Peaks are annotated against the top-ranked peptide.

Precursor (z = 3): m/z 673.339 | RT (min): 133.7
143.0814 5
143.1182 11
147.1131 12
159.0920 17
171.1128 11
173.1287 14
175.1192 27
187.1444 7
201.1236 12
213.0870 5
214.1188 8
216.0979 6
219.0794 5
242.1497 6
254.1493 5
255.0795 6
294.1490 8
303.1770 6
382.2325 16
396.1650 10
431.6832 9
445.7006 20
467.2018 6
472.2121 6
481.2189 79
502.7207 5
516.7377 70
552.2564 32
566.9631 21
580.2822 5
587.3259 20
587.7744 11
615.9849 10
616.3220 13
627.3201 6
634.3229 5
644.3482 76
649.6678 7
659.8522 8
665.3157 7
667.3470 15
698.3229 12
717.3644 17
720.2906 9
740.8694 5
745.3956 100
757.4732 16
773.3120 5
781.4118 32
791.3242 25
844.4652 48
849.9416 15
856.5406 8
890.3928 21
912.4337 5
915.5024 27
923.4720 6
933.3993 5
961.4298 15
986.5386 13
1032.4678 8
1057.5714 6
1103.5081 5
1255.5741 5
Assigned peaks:
mz,ion
175.12,y1
303.18,y2
587.33,y5
644.35,y6
745.40,y7
844.47,y8
915.50,y9
986.54,y10
1057.57,y11
171.11,b2
720.29,b7
791.32,b8
890.39,b9
961.43,b10
1032.47,b11
1103.51,b12
627.32,y6-NH3
254.15,b3-H2O
773.31,b8-H2O
143.12,a2
143.08,internal AA
173.13,internal VT-CO
201.12,internal VT
214.12,internal AAA
216.10,internal TGG
242.15,internal LQ
Call: AVTM[Oxidation]DDAAVAAAAVTGGNLQR, probability 0.99
Monoisotopic mass: 2016.9899 Da | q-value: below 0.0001 | Protein: Twenty-four, isoform B (tyf, Q9W4M7)

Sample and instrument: Taxon: Drosophila melanogaster. Conditions of this sample: strain: S2R+; material: cells; genotype: control knockdown (lacZ dsRNA). Peptides were generated by digestion with trypsin. Fragmentation by HCD; spectra measured on Q Exactive Plus.